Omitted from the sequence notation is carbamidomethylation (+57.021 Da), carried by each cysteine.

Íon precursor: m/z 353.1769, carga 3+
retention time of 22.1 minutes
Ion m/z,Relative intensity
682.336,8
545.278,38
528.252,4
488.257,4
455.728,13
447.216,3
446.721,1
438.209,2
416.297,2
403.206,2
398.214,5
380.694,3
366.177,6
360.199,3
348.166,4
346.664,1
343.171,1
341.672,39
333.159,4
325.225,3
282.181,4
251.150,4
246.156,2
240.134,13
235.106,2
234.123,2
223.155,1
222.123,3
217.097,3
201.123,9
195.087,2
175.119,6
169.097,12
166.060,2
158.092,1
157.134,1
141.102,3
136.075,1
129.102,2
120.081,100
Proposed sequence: FDLHGQNAR
Conf.: 0.99
Mods: none
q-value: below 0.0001
Precursor neutral mass: 1056.509 Da
Order not shown by the fragments: none
Interpreted peaks: imm(F) (120.081), y1-NH3+ (158.092), y1+ (175.119), int(HG) (195.087), int(LH-CO) (223.155), a2+ (235.106), y2+ (246.156), int(LH) (251.150), y6-NH3++ (333.159), y6++ (341.672), y3-NH3+ (343.171), y3+ (360.199), int(DLH) (366.177), y7++ (398.214), y8-H2O++ (446.721), y8-NH3++ (447.216), y8++ (455.728), y4+ (488.257), y5-NH3+ (528.252), y5+ (545.278), y6+ (682.336)

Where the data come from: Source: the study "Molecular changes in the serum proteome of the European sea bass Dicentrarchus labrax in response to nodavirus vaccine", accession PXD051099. The analysed material came from Dicentrarchus labrax. Conditions of this sample: material: blood serum. The peptides come from proteins digested with trypsin. Source instrument: Orbitrap Exploris 480.